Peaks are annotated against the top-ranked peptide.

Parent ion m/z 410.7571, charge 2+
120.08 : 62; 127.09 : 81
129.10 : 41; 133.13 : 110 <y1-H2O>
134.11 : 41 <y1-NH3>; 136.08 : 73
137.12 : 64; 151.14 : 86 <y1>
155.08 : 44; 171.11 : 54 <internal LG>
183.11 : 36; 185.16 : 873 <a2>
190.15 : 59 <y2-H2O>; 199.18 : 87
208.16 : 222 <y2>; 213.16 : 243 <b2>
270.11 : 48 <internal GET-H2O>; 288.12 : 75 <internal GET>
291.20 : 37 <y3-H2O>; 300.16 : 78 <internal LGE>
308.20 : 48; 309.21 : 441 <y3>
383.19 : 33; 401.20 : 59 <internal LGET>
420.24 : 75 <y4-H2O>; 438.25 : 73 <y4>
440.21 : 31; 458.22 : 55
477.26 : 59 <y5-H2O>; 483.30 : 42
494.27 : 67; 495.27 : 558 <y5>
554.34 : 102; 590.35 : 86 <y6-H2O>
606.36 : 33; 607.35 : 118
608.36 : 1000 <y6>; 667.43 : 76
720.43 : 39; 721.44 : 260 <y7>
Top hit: VLLGETGK(+4), probability 0.99
Modifications: a SILAC label on K8 | Backbone bonds with an ion: 7 of 7 | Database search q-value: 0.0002 | Protein: Small ribosomal subunit protein uS17 (RPS11, P62280) | Location: 23-30 | Protein's organism: Homo sapiens | Neutral mass: 819.500 Da

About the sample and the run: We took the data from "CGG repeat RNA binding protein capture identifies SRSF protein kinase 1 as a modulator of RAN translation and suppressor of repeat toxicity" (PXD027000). Sample source (organism): Homo sapiens. Recorded for this sample: strain: HEK293T; material: cells; extract: FLAG pull-down of PP7-tagged RNA. Protein cleavage by trypsin. Acquired on Orbitrap Fusion with HCD.